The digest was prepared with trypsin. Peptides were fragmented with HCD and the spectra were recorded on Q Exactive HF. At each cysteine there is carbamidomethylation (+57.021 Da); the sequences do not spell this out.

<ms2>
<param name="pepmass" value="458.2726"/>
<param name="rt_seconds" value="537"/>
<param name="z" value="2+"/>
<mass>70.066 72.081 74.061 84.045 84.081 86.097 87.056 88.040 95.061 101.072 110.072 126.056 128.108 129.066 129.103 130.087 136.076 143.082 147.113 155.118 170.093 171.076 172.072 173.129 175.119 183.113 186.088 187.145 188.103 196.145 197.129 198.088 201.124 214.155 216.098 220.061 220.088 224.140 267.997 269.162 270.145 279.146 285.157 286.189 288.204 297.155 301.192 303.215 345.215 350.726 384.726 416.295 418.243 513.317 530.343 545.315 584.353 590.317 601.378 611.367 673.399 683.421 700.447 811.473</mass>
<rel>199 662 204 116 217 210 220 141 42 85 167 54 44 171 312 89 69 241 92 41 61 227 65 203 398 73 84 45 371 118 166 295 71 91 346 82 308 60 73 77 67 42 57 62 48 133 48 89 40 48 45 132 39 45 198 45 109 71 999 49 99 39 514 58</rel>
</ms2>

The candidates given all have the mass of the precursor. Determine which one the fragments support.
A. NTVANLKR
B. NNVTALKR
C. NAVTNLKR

Best fit: A

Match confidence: 99%
What each peak is: 72.081 = immonium V, 74.061 = immonium T, 84.081 = immonium K-NH3, 86.097 = immonium L/I, 87.056 = a1, 173.129 = internal TV-CO, 175.119 = y1, 183.113 = internal TV-H2O, 186.088 = internal AN, 188.103 = a2, 198.088 = b2-H2O, 201.124 = internal TV, 216.098 = b2, 285.157 = internal VAN, 286.189 = y2-NH3, 297.155 = b3-H2O, 301.192 = y5^2, 303.215 = y2, 350.726 = y6^2, 416.295 = y3, 513.317 = y4-NH3, 530.343 = y4, 584.353 = y5-NH3, 601.378 = y5, 683.421 = y6-NH3, 700.447 = y6